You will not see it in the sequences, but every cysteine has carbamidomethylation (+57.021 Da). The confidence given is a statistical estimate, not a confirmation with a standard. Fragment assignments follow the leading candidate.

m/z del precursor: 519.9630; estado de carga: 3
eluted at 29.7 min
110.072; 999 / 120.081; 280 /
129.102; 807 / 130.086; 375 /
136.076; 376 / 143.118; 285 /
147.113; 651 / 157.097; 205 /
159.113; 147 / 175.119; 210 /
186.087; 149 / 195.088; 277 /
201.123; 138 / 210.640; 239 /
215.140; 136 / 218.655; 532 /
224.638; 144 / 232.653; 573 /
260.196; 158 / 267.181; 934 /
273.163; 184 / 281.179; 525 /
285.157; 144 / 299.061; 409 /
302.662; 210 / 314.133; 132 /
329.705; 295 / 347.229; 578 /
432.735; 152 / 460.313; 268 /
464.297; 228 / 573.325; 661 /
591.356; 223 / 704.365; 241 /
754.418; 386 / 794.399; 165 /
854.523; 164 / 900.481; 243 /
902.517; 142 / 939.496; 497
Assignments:
129.10  y(1)-H2O
130.09  y(1)-NH3
147.11  y(1)
175.12  b(3)-H2O²⁺
232.65  b(4)²⁺
260.20  y(2)
281.18  b(5)²⁺
314.13  int(PES)
329.71  b(6)²⁺
347.23  y(3)
464.30  b(4)
573.33  y(5)
704.37  y(6)
854.52  b(8)
900.48  y(8)
Proposed peptide: LPRPPPPVMPESLK (fairly confident)
Formula: C72H120N18O18S
Calculated monoisotopic mass: 1556.8749 Da
Error: -4.9 ppm
Cleavages seen: 8 of 13
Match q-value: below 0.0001
Protein's organism: Echinococcus multilocularis
Neutral mass: 1556.867 Da
Likely interfering peptide: VGQYMLSLK [z=2] - b(2) 157.10, b(3) 285.16, y(4) 460.31, y(5) 591.36, y(6) 754.42, y(8) 939.50

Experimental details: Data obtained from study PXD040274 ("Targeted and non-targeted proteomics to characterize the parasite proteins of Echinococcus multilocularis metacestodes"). This sample is of Echinococcus multilocularis origin. Sample conditions: material: metacestode vesicle tissue; method: nanoLC C18, Q Exactive, data-dependent label-free. Cleavage enzyme: trypsin. Fragmentation type: HCD.